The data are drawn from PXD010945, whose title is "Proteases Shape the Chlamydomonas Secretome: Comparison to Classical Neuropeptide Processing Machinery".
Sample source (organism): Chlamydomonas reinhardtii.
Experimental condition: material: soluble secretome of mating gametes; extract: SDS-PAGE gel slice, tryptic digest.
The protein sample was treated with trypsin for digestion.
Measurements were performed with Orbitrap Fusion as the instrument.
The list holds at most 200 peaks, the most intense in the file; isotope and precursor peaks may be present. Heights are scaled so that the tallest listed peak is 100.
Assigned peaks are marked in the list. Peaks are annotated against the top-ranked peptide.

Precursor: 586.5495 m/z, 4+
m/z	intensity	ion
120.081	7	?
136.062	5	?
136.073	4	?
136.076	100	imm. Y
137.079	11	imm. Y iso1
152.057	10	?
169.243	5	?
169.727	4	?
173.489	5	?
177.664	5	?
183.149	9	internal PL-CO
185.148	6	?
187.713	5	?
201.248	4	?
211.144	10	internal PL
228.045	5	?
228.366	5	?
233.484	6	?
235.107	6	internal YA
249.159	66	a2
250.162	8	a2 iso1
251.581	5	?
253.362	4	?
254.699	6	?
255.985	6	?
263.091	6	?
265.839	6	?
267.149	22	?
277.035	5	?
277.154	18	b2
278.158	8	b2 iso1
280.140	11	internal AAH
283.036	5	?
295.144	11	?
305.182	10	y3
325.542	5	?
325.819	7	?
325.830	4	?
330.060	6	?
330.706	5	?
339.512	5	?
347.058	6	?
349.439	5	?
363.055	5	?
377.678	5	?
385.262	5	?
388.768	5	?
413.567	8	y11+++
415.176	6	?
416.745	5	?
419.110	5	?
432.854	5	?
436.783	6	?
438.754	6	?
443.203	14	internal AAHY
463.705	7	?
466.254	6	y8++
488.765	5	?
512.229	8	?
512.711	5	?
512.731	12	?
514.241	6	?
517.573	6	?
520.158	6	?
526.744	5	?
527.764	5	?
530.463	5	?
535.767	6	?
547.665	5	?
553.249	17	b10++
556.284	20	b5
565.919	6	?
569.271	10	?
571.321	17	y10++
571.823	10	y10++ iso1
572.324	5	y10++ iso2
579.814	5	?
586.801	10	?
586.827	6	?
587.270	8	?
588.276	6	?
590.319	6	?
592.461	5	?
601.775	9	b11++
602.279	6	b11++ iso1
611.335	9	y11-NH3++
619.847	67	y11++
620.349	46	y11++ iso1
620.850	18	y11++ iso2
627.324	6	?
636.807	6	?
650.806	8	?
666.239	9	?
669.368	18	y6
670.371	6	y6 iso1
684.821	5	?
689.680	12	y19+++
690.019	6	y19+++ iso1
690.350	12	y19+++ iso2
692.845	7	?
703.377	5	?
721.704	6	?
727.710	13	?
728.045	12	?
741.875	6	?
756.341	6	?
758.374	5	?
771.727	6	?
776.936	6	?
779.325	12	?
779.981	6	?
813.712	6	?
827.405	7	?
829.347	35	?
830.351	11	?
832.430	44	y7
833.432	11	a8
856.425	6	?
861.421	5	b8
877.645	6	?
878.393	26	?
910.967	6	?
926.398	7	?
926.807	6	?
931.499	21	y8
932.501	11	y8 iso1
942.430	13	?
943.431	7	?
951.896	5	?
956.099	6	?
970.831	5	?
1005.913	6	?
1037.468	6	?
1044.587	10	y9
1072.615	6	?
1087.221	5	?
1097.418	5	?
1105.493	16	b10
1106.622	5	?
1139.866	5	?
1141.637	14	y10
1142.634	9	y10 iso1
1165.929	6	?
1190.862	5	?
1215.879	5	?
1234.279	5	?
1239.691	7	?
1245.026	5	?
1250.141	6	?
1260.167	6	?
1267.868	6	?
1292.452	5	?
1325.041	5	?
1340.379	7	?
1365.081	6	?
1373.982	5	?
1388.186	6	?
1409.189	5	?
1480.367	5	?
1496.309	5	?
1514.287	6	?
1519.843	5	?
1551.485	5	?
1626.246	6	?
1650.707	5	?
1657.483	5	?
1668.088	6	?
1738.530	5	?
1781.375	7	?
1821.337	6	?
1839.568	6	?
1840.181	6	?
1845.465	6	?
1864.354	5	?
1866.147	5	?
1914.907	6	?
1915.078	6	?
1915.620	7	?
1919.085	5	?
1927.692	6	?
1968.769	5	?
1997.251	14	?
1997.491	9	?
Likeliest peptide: YLAAHYAAEDPPLVYINHSAK, probability 0.99
PTMs: none | Formula: C109H159N27O31 | Calculated mass: 2342.1695 Da | Precursor mass error: -0.3 ppm | Explained intensity: 43% | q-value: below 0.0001 | Protein's organism: Chlamydomonas reinhardtii | Precursor neutral mass: 2342.169 Da